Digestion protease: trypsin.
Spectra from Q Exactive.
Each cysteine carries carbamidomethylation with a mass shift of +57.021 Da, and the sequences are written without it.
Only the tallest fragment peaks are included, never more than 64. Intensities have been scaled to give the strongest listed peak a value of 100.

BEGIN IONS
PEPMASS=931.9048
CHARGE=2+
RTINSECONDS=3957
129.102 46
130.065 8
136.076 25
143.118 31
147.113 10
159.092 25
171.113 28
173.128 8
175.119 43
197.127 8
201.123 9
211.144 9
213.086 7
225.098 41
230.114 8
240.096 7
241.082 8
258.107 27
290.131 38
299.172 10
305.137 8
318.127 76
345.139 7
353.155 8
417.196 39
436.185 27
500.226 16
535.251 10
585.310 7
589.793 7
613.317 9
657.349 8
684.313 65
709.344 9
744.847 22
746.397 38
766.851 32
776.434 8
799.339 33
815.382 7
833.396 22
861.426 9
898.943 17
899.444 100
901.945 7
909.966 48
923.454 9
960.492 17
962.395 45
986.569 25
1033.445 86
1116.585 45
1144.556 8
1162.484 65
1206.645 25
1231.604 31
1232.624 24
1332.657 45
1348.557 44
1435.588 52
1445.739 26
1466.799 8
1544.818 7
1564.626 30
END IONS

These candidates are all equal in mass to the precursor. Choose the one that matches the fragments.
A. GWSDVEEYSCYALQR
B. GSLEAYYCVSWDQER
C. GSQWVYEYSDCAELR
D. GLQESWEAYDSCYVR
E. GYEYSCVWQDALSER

D fits best. Match counts for b and y ions: 2 for A, 1 for B, 1 for C, 11 for D and 1 for E.

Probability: 0.99
Assigned peaks: 175.119 is y1 | 684.313 is y5 | 799.339 is y6 | 962.395 is y7 | 1033.445 is y8 | 1162.484 is y9 | 1348.557 is y10 | 1435.588 is y11 | 1564.626 is y12 | 171.113 is b2 | 299.172 is b3 | 143.118 is a2 | 345.139 is int QES | 136.076 is immonium Y | 159.092 is immonium W